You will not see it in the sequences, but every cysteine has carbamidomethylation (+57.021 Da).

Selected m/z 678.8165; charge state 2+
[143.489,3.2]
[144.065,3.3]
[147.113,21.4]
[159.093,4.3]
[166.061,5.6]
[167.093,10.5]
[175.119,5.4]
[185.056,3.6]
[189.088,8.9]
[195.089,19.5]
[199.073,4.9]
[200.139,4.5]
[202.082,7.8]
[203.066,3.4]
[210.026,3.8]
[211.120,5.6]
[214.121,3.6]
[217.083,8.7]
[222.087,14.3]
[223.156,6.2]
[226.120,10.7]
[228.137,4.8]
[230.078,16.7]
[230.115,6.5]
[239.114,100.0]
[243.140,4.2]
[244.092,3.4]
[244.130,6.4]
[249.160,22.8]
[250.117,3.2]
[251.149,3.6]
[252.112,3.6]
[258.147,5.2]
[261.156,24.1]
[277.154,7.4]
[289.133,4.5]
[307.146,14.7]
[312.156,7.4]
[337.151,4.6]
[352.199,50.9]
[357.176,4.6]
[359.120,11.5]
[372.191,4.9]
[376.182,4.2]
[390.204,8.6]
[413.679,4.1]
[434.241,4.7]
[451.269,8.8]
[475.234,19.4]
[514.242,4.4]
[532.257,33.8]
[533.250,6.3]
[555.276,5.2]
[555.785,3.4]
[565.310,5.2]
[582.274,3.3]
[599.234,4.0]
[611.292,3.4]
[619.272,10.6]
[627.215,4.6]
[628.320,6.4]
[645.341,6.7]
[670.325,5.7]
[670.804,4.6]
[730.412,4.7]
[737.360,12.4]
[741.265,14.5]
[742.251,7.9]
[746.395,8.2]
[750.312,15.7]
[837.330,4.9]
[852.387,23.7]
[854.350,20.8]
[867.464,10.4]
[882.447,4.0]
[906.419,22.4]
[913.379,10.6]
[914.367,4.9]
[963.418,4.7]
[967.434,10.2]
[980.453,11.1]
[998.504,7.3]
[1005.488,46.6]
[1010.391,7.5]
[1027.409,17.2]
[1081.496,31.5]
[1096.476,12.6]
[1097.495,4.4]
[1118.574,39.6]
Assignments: 147.113 y1 | 261.156 y2 | 390.204 y3 | 730.412 y6 | 867.464 y7 | 434.241 y7(2+) | 998.504 y8 | 230.078 b2 | 359.120 b3 | 627.215 b5 | 741.265 b6 | 854.350 b7 | 967.434 b8 | 1096.476 b9 | 244.130 y2-NH3 | 372.191 y3-H2O | 555.276 y9-H2O(2+) | 837.330 b7-NH3 | 202.082 a2 | 357.176 internal-IEN
Likeliest peptide: NDEMHNIIENK
Match confidence: 99%
Modifications: none
Molecular formula: C55H89N17O21S
Monoisotopic mass: 1355.6140 Da
Bonds covered: 9 of 10
Neutral mass: 1355.618 Da
Probably co-isolated: THIVCTLGPACK (2+, m/z 678.84): 239.114 b2 | 307.146 y2 | 352.199 b3 | 451.269 b4 | 475.234 y4 | 532.257 y5 | 645.341 y6 | 906.419 y8 | 1005.488 y9 | 1118.574 y10

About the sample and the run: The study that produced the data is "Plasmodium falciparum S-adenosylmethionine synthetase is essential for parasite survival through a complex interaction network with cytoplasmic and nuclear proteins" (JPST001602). Sample details: organism: Plasmodium falciparum; strain: NF54; extract: streptavidin pull-down of biotinylated proteins; method: nanoLC-MS/MS Orbitrap Exploris 480 DDA positive mode. Proteolysis: trypsin. The method of fragmentation was HCD.